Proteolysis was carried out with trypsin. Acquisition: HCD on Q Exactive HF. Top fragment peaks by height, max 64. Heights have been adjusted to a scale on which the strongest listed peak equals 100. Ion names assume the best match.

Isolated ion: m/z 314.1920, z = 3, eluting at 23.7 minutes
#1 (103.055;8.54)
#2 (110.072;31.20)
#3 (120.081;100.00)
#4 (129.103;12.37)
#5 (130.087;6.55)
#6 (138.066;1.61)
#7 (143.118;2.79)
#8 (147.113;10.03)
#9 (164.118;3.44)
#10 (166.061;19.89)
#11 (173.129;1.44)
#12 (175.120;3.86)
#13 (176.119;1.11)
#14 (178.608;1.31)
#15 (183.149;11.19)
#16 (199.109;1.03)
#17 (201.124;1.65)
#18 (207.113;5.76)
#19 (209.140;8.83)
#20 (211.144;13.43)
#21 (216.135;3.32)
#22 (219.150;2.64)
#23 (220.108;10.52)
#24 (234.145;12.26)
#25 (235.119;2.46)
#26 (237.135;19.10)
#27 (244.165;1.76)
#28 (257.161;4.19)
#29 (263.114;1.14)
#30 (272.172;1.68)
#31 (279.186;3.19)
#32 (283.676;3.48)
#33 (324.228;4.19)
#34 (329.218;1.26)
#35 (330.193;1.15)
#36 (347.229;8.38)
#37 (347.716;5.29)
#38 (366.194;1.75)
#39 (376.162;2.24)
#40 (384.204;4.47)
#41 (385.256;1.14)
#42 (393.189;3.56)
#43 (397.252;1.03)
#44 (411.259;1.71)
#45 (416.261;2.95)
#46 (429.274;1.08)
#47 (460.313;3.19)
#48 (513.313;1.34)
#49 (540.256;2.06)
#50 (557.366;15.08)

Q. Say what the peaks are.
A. imm. F = 120.081 | imm. H = 110.072 | internal VH = 237.135 | y5 = 557.366 | internal PL = 211.144 | y1-H2O = 129.103 | y2 = 234.145 | internal PL-CO = 183.149 | y1 = 147.113 | internal VH-CO = 209.140 | y3 = 347.229 | y1-NH3 = 130.087 | y6 2+ = 347.716 | b3 = 384.204 | internal PLL = 324.228 | y2-H2O = 216.135 | y4 = 460.313 | y5 2+ = 279.186 | a2 = 219.150 | internal HP = 235.119 | b3-H2O = 366.194 | internal PLLS = 411.259 | internal LS = 201.124 | internal LS-CO = 173.129 | y3-H2O = 329.218 | y7 2+ = 397.252

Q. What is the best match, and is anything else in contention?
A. FVHPLLSK, 99%